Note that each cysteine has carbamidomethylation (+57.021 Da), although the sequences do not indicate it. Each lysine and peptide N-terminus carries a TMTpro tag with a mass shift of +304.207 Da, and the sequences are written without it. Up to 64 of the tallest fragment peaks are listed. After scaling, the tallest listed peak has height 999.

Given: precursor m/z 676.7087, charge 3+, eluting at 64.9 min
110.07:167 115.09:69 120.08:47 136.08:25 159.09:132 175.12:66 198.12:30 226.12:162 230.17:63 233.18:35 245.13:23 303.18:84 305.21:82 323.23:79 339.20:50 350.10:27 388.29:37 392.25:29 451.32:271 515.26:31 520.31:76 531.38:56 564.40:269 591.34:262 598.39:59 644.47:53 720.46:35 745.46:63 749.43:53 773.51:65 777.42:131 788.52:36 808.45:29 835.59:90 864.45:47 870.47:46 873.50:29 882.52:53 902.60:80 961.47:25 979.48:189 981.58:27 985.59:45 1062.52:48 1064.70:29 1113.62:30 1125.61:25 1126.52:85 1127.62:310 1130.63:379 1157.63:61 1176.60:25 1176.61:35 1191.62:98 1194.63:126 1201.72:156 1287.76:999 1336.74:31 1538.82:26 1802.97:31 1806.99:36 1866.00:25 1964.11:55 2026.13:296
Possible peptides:
#1 SQAWSDM[Oxidation]PQIIK	99%
Mods: oxidation on M7
Formula: C78[13C]14H148N18[15N]4O26S
Calculated mass: 2027.1007 Da
Matched intensity: 30%
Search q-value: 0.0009
Measured neutral mass: 2027.104 Da
Peak identities:
ion	m/z
Imm-W	159.09
cleaved tag	305.21
int. PQI	339.20
int. SDM[Oxidation]	350.10
b1	392.25
y1	451.32
b2	520.31
y2	564.40
b3	591.34
a4	749.43
b4	777.42
y4-NH3	788.52
b5	864.45
y5	902.60
b6-H2O	961.47
b6	979.48
b7-CH4SO	1062.52
b7	1126.52

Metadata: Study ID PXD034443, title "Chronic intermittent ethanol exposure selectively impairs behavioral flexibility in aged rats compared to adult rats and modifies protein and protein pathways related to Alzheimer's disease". This sample is of Rattus norvegicus origin. Experimental condition: material: hippocampus; time: aged (70 weeks old at start); tmt mix: ethanol gavage and water gavage rats; fraction: 17. Enzymatic digestion was performed using trypsin. Run on Q Exactive HF.